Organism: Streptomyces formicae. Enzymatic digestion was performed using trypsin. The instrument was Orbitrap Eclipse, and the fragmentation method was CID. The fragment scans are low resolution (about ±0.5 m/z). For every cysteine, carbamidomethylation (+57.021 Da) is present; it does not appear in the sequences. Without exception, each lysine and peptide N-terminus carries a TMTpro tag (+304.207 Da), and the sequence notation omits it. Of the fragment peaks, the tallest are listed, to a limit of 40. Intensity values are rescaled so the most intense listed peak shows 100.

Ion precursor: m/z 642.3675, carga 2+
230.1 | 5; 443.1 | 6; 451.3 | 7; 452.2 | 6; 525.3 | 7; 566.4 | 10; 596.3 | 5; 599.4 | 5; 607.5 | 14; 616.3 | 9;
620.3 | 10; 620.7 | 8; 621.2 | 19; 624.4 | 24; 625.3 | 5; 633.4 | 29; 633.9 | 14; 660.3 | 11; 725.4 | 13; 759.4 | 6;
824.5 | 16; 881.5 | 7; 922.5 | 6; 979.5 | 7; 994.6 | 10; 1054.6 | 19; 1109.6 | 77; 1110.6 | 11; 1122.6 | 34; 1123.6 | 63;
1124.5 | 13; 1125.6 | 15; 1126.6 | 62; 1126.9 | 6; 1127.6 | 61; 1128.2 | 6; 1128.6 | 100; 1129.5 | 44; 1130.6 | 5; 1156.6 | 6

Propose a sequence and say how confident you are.
  GYVTVGLDR (prob. 99%)

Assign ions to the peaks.
y6 at 660.3 | y7 at 759.4 | y8 at 922.5 | b2 at 525.3 | b3 at 624.4 | b4 at 725.4 | b5 at 824.5 | b6 at 881.5 | b7 at 994.6 | b8 at 1109.6 | y4-NH3 at 443.1 | a3 at 596.3 | parent-H2O(2+) at 633.4 | b3+i at 625.3 | b8+i at 1110.6

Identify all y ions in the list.
y6, y7 and y8.

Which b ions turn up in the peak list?
b2, b3, b4, b5, b6, b7 and b8.

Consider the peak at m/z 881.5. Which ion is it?
What appears at m/z 881.5 is b6, namely the first 6 residues (GYVTVG), charge 1+.

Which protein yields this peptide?
Alkaline phosphatase (KY5_2288c, A0A291Q712), residues 498 to 506.